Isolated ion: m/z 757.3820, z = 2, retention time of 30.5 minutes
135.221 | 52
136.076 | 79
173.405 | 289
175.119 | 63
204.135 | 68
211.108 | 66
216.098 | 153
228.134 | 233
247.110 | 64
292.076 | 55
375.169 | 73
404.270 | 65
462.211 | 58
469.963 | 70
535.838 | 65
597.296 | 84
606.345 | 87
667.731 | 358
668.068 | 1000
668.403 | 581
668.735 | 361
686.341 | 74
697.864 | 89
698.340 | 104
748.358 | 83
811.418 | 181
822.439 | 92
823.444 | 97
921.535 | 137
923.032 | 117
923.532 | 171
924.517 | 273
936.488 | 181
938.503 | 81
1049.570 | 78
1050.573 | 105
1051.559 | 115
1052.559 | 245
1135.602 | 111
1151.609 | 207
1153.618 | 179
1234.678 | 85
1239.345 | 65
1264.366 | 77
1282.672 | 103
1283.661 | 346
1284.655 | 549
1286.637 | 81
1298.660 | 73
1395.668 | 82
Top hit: SQVM(+15.99)QILTTYEGK (99%)
Modified residues: oxidation on M4; Formula: C65H108N16O23S; Explained intensity: 19%; Protein: ATP-dependent Clp protease ATP-binding subunit ClpC1 (clpC1, A0A0D8FUM5); Position in protein: 149-161; Taxon: Ferrimicrobium acidiphilum; Measured neutral mass: 1512.749 Da
Interpreted peaks:
136.08 → immonium Y
204.14 → y2
216.10 → b2
462.21 → b4
597.30 → y5
698.34 → y6
811.42 → y7
924.52 → y8
1052.56 → y9
1135.60 → y10-CH4SO
1234.68 → y11-CH4SO
1298.66 → y11

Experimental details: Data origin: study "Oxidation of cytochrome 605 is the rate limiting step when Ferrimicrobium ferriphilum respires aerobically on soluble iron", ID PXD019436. The biological source of the sample is Ferrimicrobium acidiphilum DSM 19497. Experimental condition: strain: DSM 19497; material: cells. Digested with trypsin. Instrument: Orbitrap Fusion; fragmentation: HCD.